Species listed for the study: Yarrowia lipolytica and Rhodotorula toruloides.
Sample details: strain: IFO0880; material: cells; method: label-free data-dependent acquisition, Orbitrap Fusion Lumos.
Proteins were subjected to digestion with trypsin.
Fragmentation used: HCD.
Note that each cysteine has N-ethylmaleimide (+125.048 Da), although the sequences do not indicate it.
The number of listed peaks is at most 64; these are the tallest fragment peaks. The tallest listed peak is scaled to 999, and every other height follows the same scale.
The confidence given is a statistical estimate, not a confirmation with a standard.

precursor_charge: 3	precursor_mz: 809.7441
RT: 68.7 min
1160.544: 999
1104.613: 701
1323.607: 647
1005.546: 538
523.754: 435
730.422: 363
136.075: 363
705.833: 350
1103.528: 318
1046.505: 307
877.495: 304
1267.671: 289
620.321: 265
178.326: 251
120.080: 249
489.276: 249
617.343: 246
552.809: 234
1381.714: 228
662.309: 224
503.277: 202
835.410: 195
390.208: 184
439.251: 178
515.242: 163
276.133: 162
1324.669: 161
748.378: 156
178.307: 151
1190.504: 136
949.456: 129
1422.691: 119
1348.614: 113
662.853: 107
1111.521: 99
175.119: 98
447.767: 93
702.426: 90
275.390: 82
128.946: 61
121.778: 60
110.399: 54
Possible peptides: {"TRYPVLFQVYGGPNSQMVNTR": "99%"}
Formula: C108H167N31O31S; Precursor mass error: -2.5 ppm; Share of listed intensity explained: 84%; Bonds covered: 15 of 20; Taxon: Rhodotorula toruloides; Order taken from the database: T1-V5, N19-T20
Fragment matches: 120.080 -> Imm-F | 136.075 -> Imm-Y | 175.119 -> y1 | 276.133 -> internal-FQ | 390.208 -> y3 | 439.251 -> b7²⁺ | 489.276 -> y4 | 503.277 -> b8²⁺ | 515.242 -> y9-NH3²⁺ | 523.754 -> y9²⁺ | 552.809 -> b9²⁺ | 617.343 -> b5 | 620.321 -> y5 | 662.309 -> y12²⁺ | 662.853 -> b11²⁺ | 702.426 -> a6 | 730.422 -> b6 | 748.378 -> y6 | 835.410 -> y7 | 877.495 -> b7 | 949.456 -> y8 | 1005.546 -> b8 | 1046.505 -> y9 | 1103.528 -> y10 | 1104.613 -> b9 | 1160.544 -> y11 | 1267.671 -> b10 | 1323.607 -> y12 | 1381.714 -> b12 | 1422.691 -> y13